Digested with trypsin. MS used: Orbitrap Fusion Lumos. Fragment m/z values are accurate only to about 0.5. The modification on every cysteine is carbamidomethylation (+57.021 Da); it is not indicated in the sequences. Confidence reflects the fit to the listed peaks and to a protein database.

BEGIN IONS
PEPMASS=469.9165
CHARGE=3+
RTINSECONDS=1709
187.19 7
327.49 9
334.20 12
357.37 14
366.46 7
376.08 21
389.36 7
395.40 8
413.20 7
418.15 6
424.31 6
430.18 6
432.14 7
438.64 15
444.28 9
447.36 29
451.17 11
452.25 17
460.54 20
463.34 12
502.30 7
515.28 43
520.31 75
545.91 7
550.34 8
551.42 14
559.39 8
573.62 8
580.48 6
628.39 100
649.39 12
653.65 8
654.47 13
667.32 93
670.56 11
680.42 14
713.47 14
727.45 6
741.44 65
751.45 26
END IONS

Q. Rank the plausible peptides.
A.
1) GSRVDLIFGSNSR, 99%

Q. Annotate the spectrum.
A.
- b6, 628.39
- y6, 667.32
- y5, 520.31
- b7, 741.44
- b5, 515.28
- y8²⁺, 447.36
- y3, 376.08
- y6²⁺, 334.20
- y4, 463.34
- y12³⁺, 451.17
- y5-H2O, 502.30

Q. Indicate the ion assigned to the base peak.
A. The signal at m/z 628.39 corresponds to b6, namely the first 6 residues (GSRVDL), charge 1+.

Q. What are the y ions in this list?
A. y3, y4, y5, y6, y8 and y12.

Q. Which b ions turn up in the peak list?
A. b5, b6 and b7.

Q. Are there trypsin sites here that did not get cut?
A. 1 in total, after R3.